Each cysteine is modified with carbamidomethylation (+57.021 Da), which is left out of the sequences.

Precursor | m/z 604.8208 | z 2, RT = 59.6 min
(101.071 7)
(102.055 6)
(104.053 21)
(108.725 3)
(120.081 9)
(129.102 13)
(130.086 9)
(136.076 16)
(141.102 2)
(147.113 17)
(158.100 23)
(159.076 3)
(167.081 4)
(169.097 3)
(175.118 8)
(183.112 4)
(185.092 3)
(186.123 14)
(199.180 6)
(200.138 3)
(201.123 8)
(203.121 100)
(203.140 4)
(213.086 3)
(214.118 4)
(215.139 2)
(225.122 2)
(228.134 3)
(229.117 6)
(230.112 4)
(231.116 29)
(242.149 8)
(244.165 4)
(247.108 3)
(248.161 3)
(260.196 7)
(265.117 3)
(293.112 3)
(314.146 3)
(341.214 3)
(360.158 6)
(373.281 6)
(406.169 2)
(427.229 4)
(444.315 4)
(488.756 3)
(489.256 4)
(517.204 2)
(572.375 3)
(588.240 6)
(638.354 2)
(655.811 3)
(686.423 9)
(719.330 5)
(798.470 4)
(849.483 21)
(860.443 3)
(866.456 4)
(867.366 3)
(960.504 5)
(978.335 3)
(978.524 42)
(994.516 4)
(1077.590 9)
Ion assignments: y1 +K at 147.113, y2 +I at 260.196, y3 +L at 373.281, y4 +A at 444.315, y5 +Q at 572.375, y6 +N at 686.423, y7 +Y at 849.483, y8 +E at 978.524, y9 +V at 1077.590, b2 +MV at 231.116, b3 +E at 360.158, y1-18 at 129.102, y1-17 at 130.086, y8-18 at 960.504, a2 at 203.121, int VE-28 at 201.123, int VE at 229.117, int EY-28 at 265.117, int EY at 293.112, int NQA at 314.146, int YNQ at 406.169, int NQAL at 427.229, Q immonium at 101.071, E immonium at 102.055, M immonium at 104.053, Y immonium at 136.076
Suggested sequence: MVEYNQALIK - confident, 99%
Modified residues: none | Formula: C54H89N13O16S | Calculated monoisotopic mass: 1207.6271 Da | Mass error: -0.0 ppm | Intensity explained: 67% | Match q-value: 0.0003 | From protein: magnesium-protoporphyrin IX monomethyl ester (oxidative) cyclase (AXG93_3884s1390, A0A176WAM2) | Residues: 355-364 | Organism: Marchantia polymorpha

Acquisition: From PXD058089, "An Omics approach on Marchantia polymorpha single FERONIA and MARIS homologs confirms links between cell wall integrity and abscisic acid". Source species: Marchantia polymorpha. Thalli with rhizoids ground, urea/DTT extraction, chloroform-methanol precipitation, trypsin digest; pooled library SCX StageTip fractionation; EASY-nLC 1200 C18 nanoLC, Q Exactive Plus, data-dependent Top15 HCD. The digesting enzyme was trypsin. Mass spectrometer: Q Exactive Plus. Fragmentation method: HCD.